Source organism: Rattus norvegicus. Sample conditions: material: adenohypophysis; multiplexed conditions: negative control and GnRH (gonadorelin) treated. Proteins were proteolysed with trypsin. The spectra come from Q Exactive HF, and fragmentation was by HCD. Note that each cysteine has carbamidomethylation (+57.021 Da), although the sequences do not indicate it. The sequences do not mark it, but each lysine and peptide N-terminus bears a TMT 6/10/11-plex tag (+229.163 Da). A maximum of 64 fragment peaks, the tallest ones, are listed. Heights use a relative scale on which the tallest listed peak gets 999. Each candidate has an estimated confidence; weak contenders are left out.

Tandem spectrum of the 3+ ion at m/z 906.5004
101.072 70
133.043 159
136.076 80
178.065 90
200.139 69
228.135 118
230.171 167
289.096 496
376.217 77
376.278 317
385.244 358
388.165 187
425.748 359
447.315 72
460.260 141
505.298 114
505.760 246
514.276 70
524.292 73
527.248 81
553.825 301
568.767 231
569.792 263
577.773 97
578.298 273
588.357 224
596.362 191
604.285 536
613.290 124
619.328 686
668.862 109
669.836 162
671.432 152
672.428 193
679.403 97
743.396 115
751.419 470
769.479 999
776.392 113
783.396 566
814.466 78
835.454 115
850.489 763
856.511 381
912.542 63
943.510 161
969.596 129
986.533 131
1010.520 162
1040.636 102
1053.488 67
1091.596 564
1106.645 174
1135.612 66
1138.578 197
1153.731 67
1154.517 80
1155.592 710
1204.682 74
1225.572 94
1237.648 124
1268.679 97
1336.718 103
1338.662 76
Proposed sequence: SVTAYVCQVVIIPSEVM[+15.9949]GYK (99%)
Backbone bonds with an ion: 12 of 19
Source protein: Endosome-lysosome associated apoptosis and autophagy regulator 1 (Elapor1, F1MAB2)
Taxon: Rattus norvegicus
Precursor neutral mass: 2716.479 Da
Fragment matches: 376.278 is y1; 596.362 is y3; 743.396 is y4; 1155.592 is y8; 578.298 is y8++; 1268.679 is y9; 588.357 is b4; 751.419 is b5; 850.489 is b6; 1010.520 is b7; 1138.578 is b8; 1237.648 is b9; 1336.718 is b10; 679.403 is y4-CH4SO; 1091.596 is y8-CH4SO; 569.792 is y8-NH3++; 1204.682 is y9-CH4SO; 388.165 is int. VCQ; 101.072 is imm. Q; 133.043 is imm. C(cam); 136.076 is imm. Y; 230.171 is tag ion